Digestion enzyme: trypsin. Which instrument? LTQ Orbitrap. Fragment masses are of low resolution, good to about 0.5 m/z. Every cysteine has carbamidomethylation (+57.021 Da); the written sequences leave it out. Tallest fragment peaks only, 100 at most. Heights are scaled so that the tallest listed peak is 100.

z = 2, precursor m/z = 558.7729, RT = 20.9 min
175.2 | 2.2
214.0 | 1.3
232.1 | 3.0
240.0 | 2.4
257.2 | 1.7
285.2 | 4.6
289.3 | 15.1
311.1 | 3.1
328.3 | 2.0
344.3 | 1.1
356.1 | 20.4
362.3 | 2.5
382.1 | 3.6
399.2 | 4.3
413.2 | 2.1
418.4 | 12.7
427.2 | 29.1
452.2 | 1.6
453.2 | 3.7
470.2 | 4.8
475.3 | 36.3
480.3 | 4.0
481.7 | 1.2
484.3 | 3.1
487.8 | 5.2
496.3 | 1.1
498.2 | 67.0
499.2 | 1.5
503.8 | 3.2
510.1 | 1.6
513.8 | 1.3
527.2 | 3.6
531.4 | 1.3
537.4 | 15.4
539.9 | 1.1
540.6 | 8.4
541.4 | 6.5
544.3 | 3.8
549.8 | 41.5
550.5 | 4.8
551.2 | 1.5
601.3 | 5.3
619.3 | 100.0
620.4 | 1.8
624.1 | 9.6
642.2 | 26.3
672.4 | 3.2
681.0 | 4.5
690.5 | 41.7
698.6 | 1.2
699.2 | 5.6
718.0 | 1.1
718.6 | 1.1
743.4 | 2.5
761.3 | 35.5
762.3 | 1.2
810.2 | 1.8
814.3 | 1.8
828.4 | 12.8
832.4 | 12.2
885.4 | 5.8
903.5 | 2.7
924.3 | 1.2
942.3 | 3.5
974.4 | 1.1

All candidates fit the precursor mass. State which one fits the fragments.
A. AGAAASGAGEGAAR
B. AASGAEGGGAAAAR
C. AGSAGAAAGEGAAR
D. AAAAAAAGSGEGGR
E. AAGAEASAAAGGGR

D
Matched b and y fragment ions: 5 for A, 6 for B, 5 for C, 23 for D and 8 for E.

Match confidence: 0.99
Explained peaks: y1 at 175.2, y2 at 232.1, b4 at 285.2, y3 at 289.3, a5 at 328.3, b5 at 356.1, a6 at 399.2, y4 at 418.4, b6 at 427.2, y5 at 475.3, b7-H2O at 480.3, y12++ at 487.8, b7 at 498.2, b7 isotope at 499.2, b8-H2O at 537.4, y6-H2O at 544.3, precursor-H2O++ at 549.8, y7-H2O at 601.3, y7 at 619.3, y7 isotope at 620.4, b9-H2O at 624.1, b9 at 642.2, y8 at 690.5, b10 at 699.2, y9-H2O at 743.4, y9 at 761.3, y9 isotope at 762.3, b11 at 828.4, y10 at 832.4, y11 at 903.5, b13 at 942.3